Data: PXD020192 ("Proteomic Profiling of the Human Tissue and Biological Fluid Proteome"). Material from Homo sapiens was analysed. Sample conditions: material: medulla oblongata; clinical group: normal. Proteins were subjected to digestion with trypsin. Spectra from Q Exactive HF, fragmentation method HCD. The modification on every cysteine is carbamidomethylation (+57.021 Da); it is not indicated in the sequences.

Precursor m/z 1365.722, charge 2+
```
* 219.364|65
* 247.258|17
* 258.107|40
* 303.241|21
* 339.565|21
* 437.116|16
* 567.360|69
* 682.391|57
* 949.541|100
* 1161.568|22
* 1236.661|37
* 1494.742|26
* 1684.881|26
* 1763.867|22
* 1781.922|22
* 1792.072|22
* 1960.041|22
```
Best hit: GAEILADTFKDYAVSTVPVADGLHLK [90%]
Mods: none
Formula: C124H196N30O39
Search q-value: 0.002
Protein match: N(G),N(G)-dimethylarginine dimethylaminohydrolase 1 (DDAH1, O94760)
Location: 150-175
Species: Homo sapiens
Precursor neutral mass: 2729.429 Da
Stretches of unproven order: G1-E3, I4-T8, F9-K10, Y12-V14, S15-V17, P18-A20, G22-K26
Explained peaks:
258.107,b3
567.360,y5
682.391,y6
949.541,y9
1161.568,b11
1494.742,b14
1684.881,y16
1763.867,b17-H2O
1960.041,y18